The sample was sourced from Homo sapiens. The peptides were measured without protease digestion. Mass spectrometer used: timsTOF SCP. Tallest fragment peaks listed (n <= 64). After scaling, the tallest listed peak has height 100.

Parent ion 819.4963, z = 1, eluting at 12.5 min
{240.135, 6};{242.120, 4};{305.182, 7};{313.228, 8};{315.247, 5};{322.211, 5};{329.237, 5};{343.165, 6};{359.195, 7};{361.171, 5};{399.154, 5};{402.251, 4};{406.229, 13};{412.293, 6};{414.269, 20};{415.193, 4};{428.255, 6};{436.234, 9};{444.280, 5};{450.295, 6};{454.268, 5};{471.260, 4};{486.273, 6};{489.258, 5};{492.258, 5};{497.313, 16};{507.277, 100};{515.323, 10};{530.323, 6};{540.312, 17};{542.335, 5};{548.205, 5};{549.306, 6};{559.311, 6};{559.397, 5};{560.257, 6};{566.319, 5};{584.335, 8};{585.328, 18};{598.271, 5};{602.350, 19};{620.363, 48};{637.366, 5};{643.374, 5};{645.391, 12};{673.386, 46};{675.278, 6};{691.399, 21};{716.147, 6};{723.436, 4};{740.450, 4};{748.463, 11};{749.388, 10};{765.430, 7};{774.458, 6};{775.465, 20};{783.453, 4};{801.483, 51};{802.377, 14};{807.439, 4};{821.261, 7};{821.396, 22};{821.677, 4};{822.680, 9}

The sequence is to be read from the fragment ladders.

The precursor is at m/z 819.4963, its charge is 1+, and its neutral mass is 818.489 Da.

From the C-terminus, the y series, with water plus one proton (19.018) as its origin:
y? 305.182: +286.164 = a gap that this step does not resolve
y? 406.229: +101.047 = T
y? 507.277: +101.048 = T
y? 620.363: +113.086 = L/I
y? 748.463: +128.100 = K
Spacing between the final y ion and MH+: 71.03 = A

Take a proton (1.007) as the start and read the b series from the N-terminus:
b? 313.228: +312.221 = maybe R + R
b? 414.269: +101.041 = T
b? 515.323: +101.054 = T
b? 602.350: +87.027 = S
b? 673.386: +71.036 = A
Gap between the last b ion and the whole peptide (MH+, less water): 128.10 = K

The matched peptide is AKITTSAK, calculated mass 818.486 Da. The steps do not tell L from I, so the letters chosen there are not shown by the ladders.

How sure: 0.99
Peak annotations: y3 = 305.182, b3 = 313.228, internal TTSA = 361.171, y4 = 406.229, b4 = 414.269, internal KITT = 444.280, y5-18 = 489.258, b5-18 = 497.313, y5 = 507.277, b5 = 515.323, b6-18 = 584.335, b6-17 = 585.328, b6 = 602.350, y6 = 620.363, a7 = 645.391, b7 = 673.386, y7 = 748.463, parent-18 = 801.483